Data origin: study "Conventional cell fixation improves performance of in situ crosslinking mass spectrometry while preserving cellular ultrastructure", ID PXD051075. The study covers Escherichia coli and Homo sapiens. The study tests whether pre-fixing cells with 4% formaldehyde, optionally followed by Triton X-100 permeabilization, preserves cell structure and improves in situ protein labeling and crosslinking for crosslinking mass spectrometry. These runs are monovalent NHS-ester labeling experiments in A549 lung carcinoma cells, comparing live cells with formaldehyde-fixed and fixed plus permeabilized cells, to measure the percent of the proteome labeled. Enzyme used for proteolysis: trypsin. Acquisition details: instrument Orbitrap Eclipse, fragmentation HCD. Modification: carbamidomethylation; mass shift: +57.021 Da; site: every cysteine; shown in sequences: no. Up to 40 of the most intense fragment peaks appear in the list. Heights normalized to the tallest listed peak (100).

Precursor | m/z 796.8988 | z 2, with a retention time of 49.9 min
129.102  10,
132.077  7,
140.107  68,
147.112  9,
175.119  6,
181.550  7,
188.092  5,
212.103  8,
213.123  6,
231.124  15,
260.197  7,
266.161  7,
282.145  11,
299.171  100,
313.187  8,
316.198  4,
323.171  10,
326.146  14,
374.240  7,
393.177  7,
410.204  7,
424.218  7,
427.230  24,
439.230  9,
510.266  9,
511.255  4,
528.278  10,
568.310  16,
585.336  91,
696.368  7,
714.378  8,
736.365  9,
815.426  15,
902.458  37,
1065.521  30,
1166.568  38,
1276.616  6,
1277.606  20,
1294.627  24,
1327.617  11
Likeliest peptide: NK[+56.0262]QTYSTEPNNLK, 90%
Calculated monoisotopic mass: 1591.7842 Da; Backbone bonds with an ion: 10 of 12; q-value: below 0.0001; From protein: Large ribosomal subunit protein eL28 (RPL28, P46779); Species: Homo sapiens; Precursor neutral mass: 1591.783 Da
Assigned peaks: 129.10 y1-H2O; 147.11 y1; 212.10 internal-PN; 260.20 y2; 282.15 b2-NH3; 299.17 b2; 313.19 internal-K[+56.0262]Q; 326.15 internal-PNN; 374.24 y3; 393.18 internal-QTY; 410.20 b3-NH3; 427.23 b3; 439.23 internal-PNNL; 510.27 b4-H2O; 511.26 b4-NH3; 528.28 b4; 568.31 y5-NH3; 585.34 y5; 696.37 y6-H2O; 714.38 y6; 815.43 y7; 902.46 y8; 1065.52 y9; 1166.57 y10; 1276.62 y11-H2O; 1277.61 y11-NH3; 1294.63 y11